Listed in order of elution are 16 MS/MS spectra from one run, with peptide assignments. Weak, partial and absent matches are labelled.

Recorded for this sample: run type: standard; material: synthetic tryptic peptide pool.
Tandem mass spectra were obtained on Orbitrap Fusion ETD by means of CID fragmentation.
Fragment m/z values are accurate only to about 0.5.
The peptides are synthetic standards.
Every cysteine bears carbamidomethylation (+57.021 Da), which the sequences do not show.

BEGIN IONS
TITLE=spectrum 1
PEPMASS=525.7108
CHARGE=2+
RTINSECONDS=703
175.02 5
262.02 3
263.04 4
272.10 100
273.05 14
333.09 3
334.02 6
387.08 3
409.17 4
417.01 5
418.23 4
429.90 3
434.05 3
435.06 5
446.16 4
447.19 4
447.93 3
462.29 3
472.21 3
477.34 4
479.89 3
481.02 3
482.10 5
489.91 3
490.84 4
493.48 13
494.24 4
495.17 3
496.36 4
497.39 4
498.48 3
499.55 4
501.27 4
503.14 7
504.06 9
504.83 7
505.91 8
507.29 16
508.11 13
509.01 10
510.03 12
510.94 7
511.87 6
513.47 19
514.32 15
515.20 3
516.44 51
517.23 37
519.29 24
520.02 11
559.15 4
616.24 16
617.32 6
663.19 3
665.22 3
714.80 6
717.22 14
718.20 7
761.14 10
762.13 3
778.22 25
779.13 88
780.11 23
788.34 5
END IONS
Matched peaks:
* 175.02 = y1
* 272.10 = y2
* 387.08 = y3
* 559.15 = y5
* 616.24 = y6
* 717.22 = y7
* 788.34 = y8
* 263.04 = b2
* 334.02 = b3
* 435.06 = b4
* 779.13 = b8
* 417.01 = b4-H2O
* 761.14 = b8-H2O
* 516.44 = prec-H2O²⁺
* 617.32 = y6 M+1
* 718.20 = y7 M+1
* 780.11 = b8 M+1
Proposed sequence: M[Oxidation]N[Deamidated]ATGGDDPR
Reliability: confident, 99%
Also possible: none
Calculated monoisotopic mass: 1049.4084 Da | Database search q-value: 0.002 | Order taken from the database: M1-N2, G6-D7

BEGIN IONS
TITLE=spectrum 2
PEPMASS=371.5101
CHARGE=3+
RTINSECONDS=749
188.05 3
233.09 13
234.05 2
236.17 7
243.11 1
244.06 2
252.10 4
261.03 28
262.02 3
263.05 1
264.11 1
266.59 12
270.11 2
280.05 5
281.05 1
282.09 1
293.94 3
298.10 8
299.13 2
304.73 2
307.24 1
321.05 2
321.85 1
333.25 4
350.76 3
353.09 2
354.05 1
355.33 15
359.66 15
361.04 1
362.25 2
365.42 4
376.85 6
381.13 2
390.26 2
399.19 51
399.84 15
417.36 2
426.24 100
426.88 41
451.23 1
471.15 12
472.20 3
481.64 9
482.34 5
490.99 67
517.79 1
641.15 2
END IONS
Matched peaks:
* 188.05 = y3²⁺
* 426.88 = y8²⁺
* 490.99 = y9²⁺
* 261.03 = b2
* 321.05 = b6²⁺
* 233.09 = a2
Proposed sequence: MEVSGHPQ[Deamidated]AR
Reliability: possible, 50%
Also possible: MEVSGHPQAR isolated at M+1 [unlikely, 5%]
Either deamidation, or the instrument picked a heavier isotope.

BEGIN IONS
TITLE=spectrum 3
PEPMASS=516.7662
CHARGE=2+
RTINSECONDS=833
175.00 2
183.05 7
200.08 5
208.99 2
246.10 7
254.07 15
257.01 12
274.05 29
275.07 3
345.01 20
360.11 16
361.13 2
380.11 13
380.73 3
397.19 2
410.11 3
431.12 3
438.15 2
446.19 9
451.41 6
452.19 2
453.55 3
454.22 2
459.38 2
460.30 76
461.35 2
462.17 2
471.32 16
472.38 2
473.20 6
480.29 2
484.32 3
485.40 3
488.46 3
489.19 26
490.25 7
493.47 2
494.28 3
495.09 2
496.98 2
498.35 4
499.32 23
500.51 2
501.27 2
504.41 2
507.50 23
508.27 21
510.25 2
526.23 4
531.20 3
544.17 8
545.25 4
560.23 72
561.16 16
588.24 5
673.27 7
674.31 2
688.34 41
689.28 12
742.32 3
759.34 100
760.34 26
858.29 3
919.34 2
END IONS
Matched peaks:
* 175.00 = y1
* 360.11 = y3
* 489.19 = y4
* 560.23 = y5
* 688.34 = y6
* 759.34 = y7
* 380.11 = y7²⁺
* 460.30 = y8²⁺
* 274.05 = b2
* 345.01 = b3
* 473.20 = b4
* 544.17 = b5
* 673.27 = b6
* 858.29 = b8
* 742.32 = y7-NH3
* 257.01 = b2-NH3
* 526.23 = b5-H2O
* 507.50 = prec-H2O²⁺
* 361.13 = y3 M+1
* 490.25 = y4 M+1
* 545.25 = b5 M+1
* 561.16 = y5 M+1
* 674.31 = b6 M+1
* 689.28 = y6 M+1
* 760.34 = y7 M+1
Proposed sequence: LCAKAENAR
Reliability: confident, 99%
Also possible: none
Calculated monoisotopic mass: 1031.5182 Da | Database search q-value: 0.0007 | Termini: one end was not made by the enzyme | Order taken from the database: N7-A8

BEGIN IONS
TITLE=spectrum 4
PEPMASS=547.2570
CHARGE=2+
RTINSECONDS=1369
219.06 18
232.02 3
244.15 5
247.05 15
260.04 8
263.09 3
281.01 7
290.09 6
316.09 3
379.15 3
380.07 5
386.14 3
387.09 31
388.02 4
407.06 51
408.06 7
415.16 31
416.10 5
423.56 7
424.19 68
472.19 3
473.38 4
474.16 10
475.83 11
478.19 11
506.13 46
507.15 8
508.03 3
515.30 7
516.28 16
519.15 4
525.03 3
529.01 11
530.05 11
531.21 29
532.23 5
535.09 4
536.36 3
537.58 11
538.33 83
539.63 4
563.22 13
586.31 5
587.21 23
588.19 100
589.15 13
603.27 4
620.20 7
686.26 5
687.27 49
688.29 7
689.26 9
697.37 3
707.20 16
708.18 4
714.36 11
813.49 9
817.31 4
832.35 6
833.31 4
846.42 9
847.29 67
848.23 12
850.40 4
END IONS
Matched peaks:
* 290.09 = y2
* 387.09 = y3
* 474.16 = y4
* 531.21 = y5
* 588.19 = y6
* 687.27 = y7
* 847.29 = y8
* 424.19 = y8²⁺
* 247.05 = b2
* 407.06 = b3
* 506.13 = b4
* 563.22 = b5
* 620.20 = b6
* 707.20 = b7
* 689.26 = b7-H2O
* 219.06 = a2
* 379.15 = a3
* 478.19 = a4
* 538.33 = prec-H2O²⁺
* 388.02 = y3 M+1
* 408.06 = b3 M+1
* 507.15 = b4 M+1
* 532.23 = y5 M+1
* 589.15 = y6 M+1
* 688.29 = y7 M+1
* 708.18 = b7 M+1
* 848.23 = y8 M+1
Proposed sequence: FVCVGGSPN[Deamidated]R
Reliability: confident, 98%
Also possible: none
Calculated monoisotopic mass: 1092.5022 Da | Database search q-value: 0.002 | Order taken from the database: F1-V2, N9-R10

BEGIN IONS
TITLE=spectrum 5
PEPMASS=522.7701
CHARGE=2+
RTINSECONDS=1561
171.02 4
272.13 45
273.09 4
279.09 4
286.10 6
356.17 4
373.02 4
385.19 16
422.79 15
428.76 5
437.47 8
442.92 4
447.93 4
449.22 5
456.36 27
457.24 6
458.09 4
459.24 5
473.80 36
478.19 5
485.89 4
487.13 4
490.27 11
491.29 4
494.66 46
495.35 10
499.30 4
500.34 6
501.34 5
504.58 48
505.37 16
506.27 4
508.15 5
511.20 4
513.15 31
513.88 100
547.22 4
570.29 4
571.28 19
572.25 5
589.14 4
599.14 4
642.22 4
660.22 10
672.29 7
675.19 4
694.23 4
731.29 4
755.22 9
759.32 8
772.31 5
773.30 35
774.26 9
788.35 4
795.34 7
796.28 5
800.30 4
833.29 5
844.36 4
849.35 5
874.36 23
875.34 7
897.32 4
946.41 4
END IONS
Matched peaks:
* 272.13 = y2
* 385.19 = y3
* 456.36 = y4
* 571.28 = y5
* 672.29 = y6
* 759.32 = y7
* 874.36 = y8
* 494.66 = y9²⁺
* 171.02 = b2
* 286.10 = b3
* 373.02 = b4
* 589.14 = b6
* 660.22 = b7
* 773.30 = b8
* 642.22 = b7-H2O
* 755.22 = b8-H2O
* 513.88 = prec-H2O²⁺
* 457.24 = y4 M+1
* 774.26 = b8 M+1
* 875.34 = y8 M+1
Proposed sequence: GIDSTN[Deamidated]ALPR
Reliability: probable, 90%
Also possible: none
Calculated monoisotopic mass: 1043.5247 Da | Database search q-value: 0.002 | Order taken from the database: P9-R10

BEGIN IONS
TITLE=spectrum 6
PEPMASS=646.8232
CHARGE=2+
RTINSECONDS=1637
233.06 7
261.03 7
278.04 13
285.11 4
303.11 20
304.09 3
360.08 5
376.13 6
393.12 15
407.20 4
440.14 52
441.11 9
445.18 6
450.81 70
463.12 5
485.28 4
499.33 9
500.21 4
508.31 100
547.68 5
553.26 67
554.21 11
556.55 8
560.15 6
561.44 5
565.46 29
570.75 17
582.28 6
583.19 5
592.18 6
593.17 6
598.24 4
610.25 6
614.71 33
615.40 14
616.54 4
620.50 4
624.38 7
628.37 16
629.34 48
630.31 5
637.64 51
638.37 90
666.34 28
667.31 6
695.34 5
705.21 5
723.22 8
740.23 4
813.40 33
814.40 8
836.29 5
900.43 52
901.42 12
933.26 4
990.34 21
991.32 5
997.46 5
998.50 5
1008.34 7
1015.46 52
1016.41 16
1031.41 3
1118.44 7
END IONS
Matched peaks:
* 303.11 = y2
* 440.14 = y3
* 553.26 = y4
* 666.34 = y5
* 813.40 = y6
* 407.20 = y6²⁺
* 900.43 = y7
* 450.81 = y7²⁺
* 1015.46 = y8
* 508.31 = y8²⁺
* 565.46 = y9²⁺
* 278.04 = b2
* 393.12 = b3
* 740.23 = b6
* 990.34 = b8
* 1118.44 = b9
* 285.11 = y2-H2O
* 997.46 = y8-H2O
* 499.33 = y8-H2O²⁺
* 261.03 = b2-NH3
* 376.13 = b3-NH3
* 463.12 = b4-NH3
* 610.25 = b5-NH3
* 723.22 = b6-NH3
* 836.29 = b7-NH3
* 637.64 = prec-H2O²⁺
* 441.11 = y3 M+1
* 554.21 = y4 M+1
* 667.31 = y5 M+1
* 814.40 = y6 M+1
* 901.42 = y7 M+1
* 991.32 = b8 M+1
* 1016.41 = y8 M+1
Proposed sequence: YNN[Deamidated]SFILHQR
Reliability: confident, 99%
Also possible: none
Calculated monoisotopic mass: 1291.6309 Da | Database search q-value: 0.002 | Order taken from the database: none

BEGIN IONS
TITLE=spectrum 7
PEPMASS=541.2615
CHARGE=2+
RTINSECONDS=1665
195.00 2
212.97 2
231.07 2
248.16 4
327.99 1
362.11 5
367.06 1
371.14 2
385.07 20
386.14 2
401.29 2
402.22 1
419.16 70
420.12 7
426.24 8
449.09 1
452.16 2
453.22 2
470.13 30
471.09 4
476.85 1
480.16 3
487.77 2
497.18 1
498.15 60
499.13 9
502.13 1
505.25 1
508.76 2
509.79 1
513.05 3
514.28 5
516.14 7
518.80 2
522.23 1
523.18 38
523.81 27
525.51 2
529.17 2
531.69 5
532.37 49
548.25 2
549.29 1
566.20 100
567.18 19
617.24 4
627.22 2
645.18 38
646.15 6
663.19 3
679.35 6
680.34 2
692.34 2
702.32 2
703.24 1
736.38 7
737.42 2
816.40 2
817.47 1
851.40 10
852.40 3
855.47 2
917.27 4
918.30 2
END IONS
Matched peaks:
* 248.16 = y2
* 362.11 = y3
* 419.16 = y4
* 566.20 = y5
* 679.35 = y6
* 736.38 = y7
* 851.40 = y8
* 426.24 = y8²⁺
* 516.14 = b5
* 663.19 = b6
* 212.97 = b2-H2O
* 385.07 = b4-H2O
* 498.15 = b5-H2O
* 645.18 = b6-H2O
* 702.32 = b7-H2O
* 816.40 = b8-H2O
* 917.27 = b9-H2O
* 692.34 = a7
* 532.37 = prec-H2O²⁺
* 420.12 = y4 M+1
* 567.18 = y5 M+1
* 680.34 = y6 M+1
* 737.42 = y7 M+1
* 817.47 = b8-H2O M+1
* 852.40 = y8 M+1
Proposed sequence: ETN[Deamidated]GLFGNTK
Reliability: confident, 98%
Also possible: none
Calculated monoisotopic mass: 1080.5088 Da | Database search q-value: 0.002 | Order taken from the database: E1-T2, T9-K10

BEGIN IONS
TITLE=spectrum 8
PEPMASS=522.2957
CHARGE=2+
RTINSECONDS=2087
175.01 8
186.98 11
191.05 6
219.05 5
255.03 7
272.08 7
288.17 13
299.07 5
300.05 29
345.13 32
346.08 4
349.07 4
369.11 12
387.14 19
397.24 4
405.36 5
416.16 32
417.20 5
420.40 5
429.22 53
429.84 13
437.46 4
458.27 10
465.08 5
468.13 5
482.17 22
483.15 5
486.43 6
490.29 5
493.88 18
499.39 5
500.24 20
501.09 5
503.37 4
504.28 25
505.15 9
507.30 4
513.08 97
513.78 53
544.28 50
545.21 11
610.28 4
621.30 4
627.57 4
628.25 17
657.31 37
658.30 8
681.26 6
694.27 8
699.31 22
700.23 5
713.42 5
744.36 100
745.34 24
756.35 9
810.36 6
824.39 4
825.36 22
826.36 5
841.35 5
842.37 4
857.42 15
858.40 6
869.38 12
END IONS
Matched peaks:
* 175.01 = y1
* 288.17 = y2
* 345.13 = y3
* 416.16 = y4
* 544.28 = y5
* 657.31 = y6
* 744.36 = y7
* 857.42 = y8
* 429.22 = y8²⁺
* 186.98 = b2
* 300.05 = b3
* 387.14 = b4
* 500.24 = b5
* 628.25 = b6
* 699.31 = b7
* 756.35 = b8
* 869.38 = b9
* 369.11 = b4-H2O
* 482.17 = b5-H2O
* 610.28 = b6-H2O
* 681.26 = b7-H2O
* 272.08 = a3
* 513.08 = prec-H2O²⁺
* 417.20 = y4 M+1
* 501.09 = b5 M+1
* 545.21 = y5 M+1
* 658.30 = y6 M+1
* 700.23 = b7 M+1
* 745.34 = y7 M+1
* 858.40 = y8 M+1
Proposed sequence: N[Deamidated]ALSLQAGLR
Reliability: confident, 98%
Also possible: none
Calculated monoisotopic mass: 1042.5771 Da | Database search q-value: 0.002 | Order taken from the database: N1-A2

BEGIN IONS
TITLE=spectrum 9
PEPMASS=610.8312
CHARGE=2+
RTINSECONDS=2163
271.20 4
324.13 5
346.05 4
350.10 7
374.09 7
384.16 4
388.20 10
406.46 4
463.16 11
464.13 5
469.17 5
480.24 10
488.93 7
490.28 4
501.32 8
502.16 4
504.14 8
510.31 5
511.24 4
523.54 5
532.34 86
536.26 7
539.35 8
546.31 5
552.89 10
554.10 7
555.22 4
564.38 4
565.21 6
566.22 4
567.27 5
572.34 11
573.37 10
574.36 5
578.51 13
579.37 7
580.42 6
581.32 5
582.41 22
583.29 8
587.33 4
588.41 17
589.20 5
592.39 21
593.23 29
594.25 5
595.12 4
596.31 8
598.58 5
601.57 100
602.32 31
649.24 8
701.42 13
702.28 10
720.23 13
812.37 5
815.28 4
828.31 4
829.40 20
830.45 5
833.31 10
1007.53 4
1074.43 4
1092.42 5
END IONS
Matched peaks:
* 388.20 = y3
* 501.32 = y4
* 572.34 = y5
* 701.42 = y6
* 829.40 = y7
* 532.34 = y9²⁺
* 649.24 = b5
* 720.23 = b6
* 833.31 = b7
* 1074.43 = b9
* 812.37 = y7-NH3
* 374.09 = b3-H2O
* 815.28 = b7-H2O
* 601.57 = prec-H2O²⁺
* 830.45 = y7 M+1
Proposed sequence: [Acetyl]-DSFQEAILKK
Reliability: likely, 80%
Also possible: none

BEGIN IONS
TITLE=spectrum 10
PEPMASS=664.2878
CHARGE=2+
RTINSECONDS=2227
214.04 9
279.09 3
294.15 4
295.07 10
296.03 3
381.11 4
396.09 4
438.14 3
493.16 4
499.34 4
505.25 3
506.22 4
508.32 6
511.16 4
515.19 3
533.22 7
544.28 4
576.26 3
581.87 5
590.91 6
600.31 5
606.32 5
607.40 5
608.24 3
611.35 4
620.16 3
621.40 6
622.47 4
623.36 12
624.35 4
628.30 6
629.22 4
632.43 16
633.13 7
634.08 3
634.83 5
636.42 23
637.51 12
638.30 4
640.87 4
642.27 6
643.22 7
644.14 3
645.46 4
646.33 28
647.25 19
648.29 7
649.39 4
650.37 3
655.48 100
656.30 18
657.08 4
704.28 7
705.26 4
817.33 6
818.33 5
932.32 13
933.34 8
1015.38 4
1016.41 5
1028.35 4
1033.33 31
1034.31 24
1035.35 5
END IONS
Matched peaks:
* 294.15 = y2
* 381.11 = y3
* 544.28 = y4
* 704.28 = y5
* 817.33 = y6
* 932.32 = y7
* 1033.33 = y8
* 295.07 = b2
* 396.09 = b3
* 511.16 = b4
* 1015.38 = y8-H2O
* 493.16 = b4-H2O
* 655.48 = prec-H2O²⁺
* 705.26 = y5 M+1
* 933.34 = y7 M+1
Proposed sequence: FM[Oxidation]TN[Deamidated]LCYSFK
Reliability: confident, 99%
Also possible: none
Calculated monoisotopic mass: 1326.5624 Da | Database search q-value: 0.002 | Order taken from the database: F1-M2, F9-K10

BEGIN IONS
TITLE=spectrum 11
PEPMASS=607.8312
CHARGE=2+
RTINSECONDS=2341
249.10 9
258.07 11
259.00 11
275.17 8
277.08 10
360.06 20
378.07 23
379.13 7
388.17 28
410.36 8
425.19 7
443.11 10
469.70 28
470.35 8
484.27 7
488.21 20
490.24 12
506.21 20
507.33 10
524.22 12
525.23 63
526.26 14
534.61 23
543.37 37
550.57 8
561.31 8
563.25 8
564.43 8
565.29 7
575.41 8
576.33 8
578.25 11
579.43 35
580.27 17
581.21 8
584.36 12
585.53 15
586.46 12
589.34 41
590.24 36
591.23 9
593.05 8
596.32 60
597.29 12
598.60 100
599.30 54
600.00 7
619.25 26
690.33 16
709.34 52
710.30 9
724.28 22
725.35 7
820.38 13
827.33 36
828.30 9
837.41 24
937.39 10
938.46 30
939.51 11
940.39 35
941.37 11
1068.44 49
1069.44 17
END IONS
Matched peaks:
* 275.17 = y2
* 388.17 = y3
* 525.23 = y4
* 596.32 = y5
* 709.34 = y6
* 837.41 = y7
* 938.46 = y8
* 469.70 = y8²⁺
* 543.37 = y9²⁺
* 277.08 = b2
* 378.07 = b3
* 506.21 = b4
* 619.25 = b5
* 690.33 = b6
* 827.33 = b7
* 940.39 = b8
* 1068.44 = b9
* 258.07 = y2-NH3
* 820.38 = y7-NH3
* 259.00 = b2-H2O
* 360.06 = b3-H2O
* 488.21 = b4-H2O
* 249.10 = a2
* 598.60 = prec-H2O²⁺
* 379.13 = b3 M+1
* 526.26 = y4 M+1
* 597.29 = y5 M+1
* 710.30 = y6 M+1
* 828.30 = b7 M+1
* 939.51 = y8 M+1
* 941.37 = b8 M+1
* 1069.44 = b9 M+1
Proposed sequence: [Acetyl]-SFTQLAHLQK
Reliability: probable, 90%
Also possible: none
Calculated monoisotopic mass: 1213.6455 Da | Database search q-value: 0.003 | Order taken from the database: none

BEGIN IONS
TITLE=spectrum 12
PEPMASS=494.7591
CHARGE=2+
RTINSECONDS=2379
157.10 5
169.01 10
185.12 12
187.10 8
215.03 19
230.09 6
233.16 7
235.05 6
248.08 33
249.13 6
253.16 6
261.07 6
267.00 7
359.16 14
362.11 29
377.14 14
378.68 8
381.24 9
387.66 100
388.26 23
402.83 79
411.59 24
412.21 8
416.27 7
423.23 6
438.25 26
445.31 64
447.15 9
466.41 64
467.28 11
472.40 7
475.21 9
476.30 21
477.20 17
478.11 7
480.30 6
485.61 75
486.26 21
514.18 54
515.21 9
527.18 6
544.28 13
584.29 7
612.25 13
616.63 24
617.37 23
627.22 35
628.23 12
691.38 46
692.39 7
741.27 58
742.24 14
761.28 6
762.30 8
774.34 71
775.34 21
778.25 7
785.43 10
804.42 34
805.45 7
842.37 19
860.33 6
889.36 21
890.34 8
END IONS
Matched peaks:
* 248.08 = y2
* 377.14 = y3
* 514.18 = y4
* 627.22 = y5
* 774.34 = y6
* 387.66 = y6²⁺
* 889.36 = y7
* 445.31 = y7²⁺
* 215.03 = b2
* 362.11 = b3
* 475.21 = b4
* 612.25 = b5
* 741.27 = b6
* 842.37 = b7
* 230.09 = y2-H2O
* 359.16 = y3-H2O
* 378.68 = y6-H2O²⁺
* 187.10 = a2
* 447.15 = a4
* 584.29 = a5
* 485.61 = prec-H2O²⁺
* 515.21 = y4 M+1
* 628.23 = y5 M+1
* 742.24 = b6 M+1
* 775.34 = y6 M+1
* 890.34 = y7 M+1
Proposed sequence: VDFLHETK
Reliability: confident, 99%
Also possible: none
Calculated monoisotopic mass: 987.5025 Da | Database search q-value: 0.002 | Termini: one end was not made by the enzyme | Order taken from the database: none

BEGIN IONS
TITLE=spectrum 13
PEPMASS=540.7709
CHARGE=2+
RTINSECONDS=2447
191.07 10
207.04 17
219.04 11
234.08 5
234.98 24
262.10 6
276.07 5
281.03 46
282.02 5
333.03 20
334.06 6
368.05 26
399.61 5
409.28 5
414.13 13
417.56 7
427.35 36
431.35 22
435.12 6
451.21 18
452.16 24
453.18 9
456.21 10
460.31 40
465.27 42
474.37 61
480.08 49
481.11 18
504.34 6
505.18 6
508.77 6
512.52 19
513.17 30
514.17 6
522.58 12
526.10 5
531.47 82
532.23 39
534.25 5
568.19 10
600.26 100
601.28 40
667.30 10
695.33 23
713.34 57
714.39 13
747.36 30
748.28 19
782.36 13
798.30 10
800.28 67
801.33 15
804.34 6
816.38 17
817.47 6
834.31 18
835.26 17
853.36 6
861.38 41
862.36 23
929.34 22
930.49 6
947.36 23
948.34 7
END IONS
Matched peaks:
* 281.03 = y2
* 368.05 = y3
* 481.11 = y4
* 568.19 = y5
* 667.30 = y6
* 804.34 = y7
* 414.13 = b3
* 513.17 = b4
* 600.26 = b5
* 713.34 = b6
* 800.28 = b7
* 947.36 = b8
* 474.37 = b8²⁺
* 695.33 = b6-H2O
* 782.36 = b7-H2O
* 929.34 = b8-H2O
* 531.47 = prec-H2O²⁺
* 514.17 = b4 M+1
* 601.28 = b5 M+1
* 714.39 = b6 M+1
* 801.33 = b7 M+1
* 930.49 = b8-H2O M+1
* 948.34 = b8 M+1
Proposed sequence: LYHVSISFD
Reliability: confident, 99%
Also possible: none
Calculated monoisotopic mass: 1079.5288 Da | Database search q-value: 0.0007 | Termini: one end was not made by the enzyme | Order taken from the database: L1-Y2

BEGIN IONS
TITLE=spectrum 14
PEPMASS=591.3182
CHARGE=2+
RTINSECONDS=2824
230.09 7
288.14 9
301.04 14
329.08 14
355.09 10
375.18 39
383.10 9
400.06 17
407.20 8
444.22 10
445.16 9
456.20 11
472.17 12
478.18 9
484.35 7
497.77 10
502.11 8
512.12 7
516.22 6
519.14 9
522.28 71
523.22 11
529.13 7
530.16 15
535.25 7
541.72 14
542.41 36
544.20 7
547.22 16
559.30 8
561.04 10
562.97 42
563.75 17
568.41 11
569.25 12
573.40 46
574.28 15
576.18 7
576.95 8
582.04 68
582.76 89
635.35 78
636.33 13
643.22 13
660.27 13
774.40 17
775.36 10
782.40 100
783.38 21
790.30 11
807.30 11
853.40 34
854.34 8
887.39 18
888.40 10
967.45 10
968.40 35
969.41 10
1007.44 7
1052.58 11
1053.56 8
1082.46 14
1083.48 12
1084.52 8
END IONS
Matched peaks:
* 288.14 = y2
* 375.18 = y3
* 522.28 = y4
* 635.35 = y5
* 782.40 = y6
* 853.40 = y7
* 967.45 = y8
* 484.35 = y8²⁺
* 1082.46 = y9
* 541.72 = y9²⁺
* 329.08 = b3
* 400.06 = b4
* 547.22 = b5
* 660.27 = b6
* 807.30 = b7
* 1007.44 = b9
* 383.10 = b4-NH3
* 529.13 = b5-H2O
* 530.16 = b5-NH3
* 643.22 = b6-NH3
* 790.30 = b7-NH3
* 301.04 = a3
* 582.04 = prec-H2O²⁺
* 523.22 = y4 M+1
* 636.33 = y5 M+1
* 783.38 = y6 M+1
* 854.34 = y7 M+1
* 1083.48 = y9 M+1
Proposed sequence: VN[Deamidated]NAFLFSIR
Reliability: likely, 70%
Also possible: VNN[Deamidated]AFLFSIR [unlikely, 30%]
Too few site-determining ions to place the modification firmly.

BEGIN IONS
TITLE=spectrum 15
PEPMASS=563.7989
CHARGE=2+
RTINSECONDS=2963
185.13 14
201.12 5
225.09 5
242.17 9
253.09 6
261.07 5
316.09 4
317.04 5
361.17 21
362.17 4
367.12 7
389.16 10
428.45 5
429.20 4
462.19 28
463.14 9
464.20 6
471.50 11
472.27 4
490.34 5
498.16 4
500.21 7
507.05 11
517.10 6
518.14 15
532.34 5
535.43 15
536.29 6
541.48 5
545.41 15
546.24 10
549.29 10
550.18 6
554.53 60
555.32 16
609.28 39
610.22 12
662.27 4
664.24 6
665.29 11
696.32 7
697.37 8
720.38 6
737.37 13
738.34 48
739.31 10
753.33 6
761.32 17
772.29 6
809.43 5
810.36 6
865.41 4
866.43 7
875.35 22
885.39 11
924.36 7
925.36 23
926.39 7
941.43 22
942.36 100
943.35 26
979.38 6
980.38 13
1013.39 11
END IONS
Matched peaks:
* 462.19 = y4
* 609.28 = y5
* 738.34 = y6
* 885.39 = y7
* 942.36 = y8
* 1013.39 = y9
* 185.13 = b2
* 242.17 = b3
* 389.16 = b4
* 518.14 = b5
* 665.29 = b6
* 980.38 = b9
* 201.12 = y2-NH3
* 924.36 = y8-H2O
* 925.36 = y8-NH3
* 225.09 = b3-NH3
* 500.21 = b5-H2O
* 361.17 = a4
* 554.53 = prec-H2O²⁺
* 463.14 = y4 M+1
* 610.22 = y5 M+1
* 739.31 = y6 M+1
* 926.39 = y8-NH3 M+1
* 943.35 = y8 M+1
Proposed sequence: LAGFQ[Deamidated]FPFAK
Reliability: confident, 98%
Also possible: none
Calculated monoisotopic mass: 1125.5859 Da | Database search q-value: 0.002 | Order taken from the database: P7-A9

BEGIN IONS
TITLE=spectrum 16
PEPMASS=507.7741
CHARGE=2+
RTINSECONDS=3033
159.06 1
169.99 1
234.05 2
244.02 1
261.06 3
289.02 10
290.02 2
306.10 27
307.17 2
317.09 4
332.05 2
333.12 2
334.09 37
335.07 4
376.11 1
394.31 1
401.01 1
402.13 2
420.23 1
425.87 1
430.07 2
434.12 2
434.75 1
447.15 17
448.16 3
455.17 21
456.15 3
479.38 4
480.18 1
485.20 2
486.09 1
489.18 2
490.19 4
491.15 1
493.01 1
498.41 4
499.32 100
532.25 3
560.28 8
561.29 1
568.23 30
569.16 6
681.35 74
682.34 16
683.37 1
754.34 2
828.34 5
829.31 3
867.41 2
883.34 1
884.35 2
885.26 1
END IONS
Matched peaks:
* 261.06 = y2
* 455.17 = y4
* 568.23 = y5
* 681.35 = y6
* 828.34 = y7
* 334.09 = b2
* 447.15 = b3
* 560.28 = b4
* 754.34 = b6
* 867.41 = b7
* 317.09 = b2-NH3
* 306.10 = a2
* 532.25 = a4
* 448.16 = b3 M+1
* 456.15 = y4 M+1
* 561.29 = b4 M+1
* 569.16 = y5 M+1
* 682.34 = y6 M+1
* 829.31 = y7 M+1
Proposed sequence: WFILGHLE
Reliability: confident, 99%
Also possible: none
Calculated monoisotopic mass: 1013.5335 Da | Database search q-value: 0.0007 | Termini: one end was not made by the enzyme | Order taken from the database: G5-H6